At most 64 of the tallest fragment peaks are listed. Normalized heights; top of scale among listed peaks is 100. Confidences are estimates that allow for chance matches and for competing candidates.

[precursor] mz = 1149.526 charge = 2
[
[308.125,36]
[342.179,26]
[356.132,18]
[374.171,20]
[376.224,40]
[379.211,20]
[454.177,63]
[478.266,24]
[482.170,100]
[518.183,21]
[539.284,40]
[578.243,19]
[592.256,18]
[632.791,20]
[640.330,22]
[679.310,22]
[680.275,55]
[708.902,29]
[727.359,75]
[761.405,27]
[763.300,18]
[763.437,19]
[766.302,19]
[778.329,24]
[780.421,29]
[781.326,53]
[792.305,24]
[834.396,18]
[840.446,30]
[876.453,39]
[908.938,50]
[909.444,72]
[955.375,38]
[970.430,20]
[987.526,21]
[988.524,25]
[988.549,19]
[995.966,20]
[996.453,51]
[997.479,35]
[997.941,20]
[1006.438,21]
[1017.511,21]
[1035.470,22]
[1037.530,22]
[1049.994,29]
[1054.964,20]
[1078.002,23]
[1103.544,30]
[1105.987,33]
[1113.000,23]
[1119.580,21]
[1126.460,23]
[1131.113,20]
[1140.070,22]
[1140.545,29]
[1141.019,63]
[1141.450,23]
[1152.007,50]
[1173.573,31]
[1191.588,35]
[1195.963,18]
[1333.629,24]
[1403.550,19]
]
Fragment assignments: 482.170 (b4); 727.359 (y6); 909.444 (y16^2+ 13C); 1141.019 (parent-NH3^2+); 454.177 (a4); 680.275 (b6); 781.326 (b7); 908.938 (y16^2+); 539.284 (y4); 376.224 (y3); 955.375 (b8); 308.125 (b3); 1173.573 (y10); 840.446 (y7); 988.524 (y8 13C); 640.330 (y5); 987.526 (y8); 995.966 (y17^2+); 763.300 (b7-H2O)
Top candidate: GSYC[Propionamide]PTTC[Propionamide]GIADFLSTYQTK (99%)
PTMs: propionamide on C4 and propionamide on C8 | Chemical formula: C100H152N24O34S2 | Calculated mass: 2297.0344 Da | Explained intensity: 43% | Species: Homo sapiens | Precursor neutral mass: 2297.037 Da | Specificity: one end was not made by the enzyme | Stretches of unproven order: G1-Y3, P5-T6, G9-I10, A11-D12, Q18-K20

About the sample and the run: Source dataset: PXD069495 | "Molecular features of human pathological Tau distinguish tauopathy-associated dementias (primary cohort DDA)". The sample was sourced from Homo sapiens. Sample details: material: cerebral cortex; clinical group: Alzheimer disease; extract: sarkosyl-insoluble fraction. Proteolytic enzyme: trypsin. Instrument of acquisition: timsTOF Pro.